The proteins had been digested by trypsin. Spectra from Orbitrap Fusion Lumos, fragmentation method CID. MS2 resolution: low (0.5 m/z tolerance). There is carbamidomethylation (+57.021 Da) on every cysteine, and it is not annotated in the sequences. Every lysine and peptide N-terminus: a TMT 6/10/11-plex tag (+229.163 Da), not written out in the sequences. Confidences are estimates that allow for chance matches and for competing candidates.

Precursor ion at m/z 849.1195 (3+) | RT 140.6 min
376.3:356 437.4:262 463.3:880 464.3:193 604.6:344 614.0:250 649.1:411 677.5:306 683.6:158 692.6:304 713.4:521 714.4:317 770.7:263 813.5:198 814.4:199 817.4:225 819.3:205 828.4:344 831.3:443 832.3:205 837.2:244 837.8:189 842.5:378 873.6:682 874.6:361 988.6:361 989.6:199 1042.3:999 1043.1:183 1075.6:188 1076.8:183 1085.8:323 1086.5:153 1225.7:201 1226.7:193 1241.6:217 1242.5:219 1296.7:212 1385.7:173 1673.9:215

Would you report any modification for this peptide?
No modification to report.

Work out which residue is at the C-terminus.
Lysine [K].

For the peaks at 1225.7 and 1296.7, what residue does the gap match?
That is a gap of 71.0, so it matches alanine (A) (residue mass 71.0).

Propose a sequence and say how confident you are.
EAGLLEPNTAASSSDPVDVSK
How sure: 0.99

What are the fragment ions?
mz,ion
376.3,y1
463.3,y2
677.5,y4
873.6,y6
437.4,y6^2+
988.6,y7
1075.6,y8
713.4,b5
842.5,b6
1225.7,b10
1296.7,b11
649.1,b11^2+
692.6,b12^2+
837.2,b15^2+
1042.3,b19^2+
1085.8,b20^2+
604.6,b10-H2O^2+
683.6,b12-H2O^2+
770.7,b14-H2O^2+
814.4,a6
464.3,y2 isotope
714.4,b5 isotope
874.6,y6 isotope
989.6,y7 isotope
1226.7,b10 isotope

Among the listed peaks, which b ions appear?
b5, b6, b10, b11, b12, b15, b19 and b20.

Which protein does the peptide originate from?
NHS-like protein 1 (Nhsl1, Q8CAF4), residues 1308 to 1328.

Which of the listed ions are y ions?
y1, y2, y4, y6, y7 and y8.

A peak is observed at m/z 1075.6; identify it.
The m/z 1075.6 peak is y8, meaning the last 8 residues (SDPVDVSK), charge 1+.